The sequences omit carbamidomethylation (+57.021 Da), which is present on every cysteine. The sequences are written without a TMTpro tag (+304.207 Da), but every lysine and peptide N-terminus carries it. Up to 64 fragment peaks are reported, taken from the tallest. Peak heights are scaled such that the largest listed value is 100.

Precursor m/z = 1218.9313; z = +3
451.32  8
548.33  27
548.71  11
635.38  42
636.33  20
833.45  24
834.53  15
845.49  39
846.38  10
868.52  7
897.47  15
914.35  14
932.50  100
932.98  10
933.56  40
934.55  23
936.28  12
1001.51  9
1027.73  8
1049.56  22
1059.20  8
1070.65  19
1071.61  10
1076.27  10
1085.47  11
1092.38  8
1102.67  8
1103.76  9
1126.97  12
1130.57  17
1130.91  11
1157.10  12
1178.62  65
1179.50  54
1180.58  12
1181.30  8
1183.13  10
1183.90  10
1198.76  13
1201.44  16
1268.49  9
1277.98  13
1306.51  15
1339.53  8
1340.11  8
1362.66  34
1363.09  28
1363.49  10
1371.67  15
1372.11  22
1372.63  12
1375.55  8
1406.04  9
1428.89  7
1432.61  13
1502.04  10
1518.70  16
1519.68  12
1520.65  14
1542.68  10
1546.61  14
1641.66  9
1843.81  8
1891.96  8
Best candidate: AEQSISEEPGWEEEEEELM[Oxidation]GISPISPK
Certainty: 90%
Theoretical neutral mass: 3653.7792 Da
Precursor mass error: -1.9 ppm
Matched intensity: 44%
Backbone bonds with an ion: 10 of 26
Source protein: BSD domain-containing protein 1 (BSDC1, Q9NW68)
Position in protein: 211-237
Taxon: Homo sapiens
Precursor neutral mass: 3653.772 Da
Stretches of unproven order: A1-I5, S6-E7, P9-W11, E12-M19, G20-I21, P23-I24
Explained peaks: y6+ = 932.50; b8+ = 1178.62; b8+ isotope = 1179.50; y3+ = 635.38; y5+ = 845.49; y2+ = 548.33; b5+ = 833.45; b7+ = 1049.56; y3+ isotope = 636.33; b11+ = 1518.70; b5+ isotope = 834.53; b11+ isotope = 1519.68; y5+ isotope = 846.38; b22++ = 1406.04; y1+ = 451.32; y8+ = 1102.67; y7-H2O+ = 1027.73

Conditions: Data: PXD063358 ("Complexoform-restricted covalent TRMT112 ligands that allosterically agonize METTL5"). Taxon: Homo sapiens. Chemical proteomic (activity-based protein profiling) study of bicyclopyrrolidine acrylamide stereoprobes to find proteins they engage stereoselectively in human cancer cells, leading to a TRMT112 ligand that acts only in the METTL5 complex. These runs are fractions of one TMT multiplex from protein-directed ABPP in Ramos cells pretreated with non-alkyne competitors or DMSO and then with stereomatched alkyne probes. Sample conditions: strain: Ramos; material: cells; extract: streptavidin enrichment of probe-labelled proteins (protein-directed ABPP); method: TMT multiplex, MS3, Orbitrap; multiplexed conditions: DMSO or competitors FWG-1A, FWG-1B, FWG-2A, FWG-2B (50 µM, 3 h) followed by alkyne probes FWG-3A, FWG-3B, FWG-4A, FWG-4B (10 µM, 1 h); fraction: 04. For digestion, trypsin was used. How were the ions fragmented? By CID. Fragments were measured at unit resolution, so match them within 0.5 m/z.